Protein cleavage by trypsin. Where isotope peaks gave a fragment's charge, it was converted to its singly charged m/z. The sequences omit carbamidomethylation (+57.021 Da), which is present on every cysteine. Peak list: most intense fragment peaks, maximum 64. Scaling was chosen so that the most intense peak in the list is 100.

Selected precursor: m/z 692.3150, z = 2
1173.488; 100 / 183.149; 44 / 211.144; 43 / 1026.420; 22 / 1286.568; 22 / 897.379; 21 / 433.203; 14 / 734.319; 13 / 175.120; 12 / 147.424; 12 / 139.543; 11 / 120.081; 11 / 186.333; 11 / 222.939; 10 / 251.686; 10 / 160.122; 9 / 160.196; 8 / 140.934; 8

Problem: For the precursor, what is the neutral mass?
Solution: 1382.615 Da, obtained as 2 × (m/z − 1.00728).

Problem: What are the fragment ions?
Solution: 1173.488 = y8 | 183.149 = a2 | 211.144 = b2 | 1026.420 = y7 | 1286.568 = y9 | 897.379 = y6 | 433.203 = y3 | 734.319 = y5 | 175.120 = y1 | 120.081 = Imm-F

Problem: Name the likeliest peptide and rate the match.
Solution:
1. PLFEYWDEER, near certain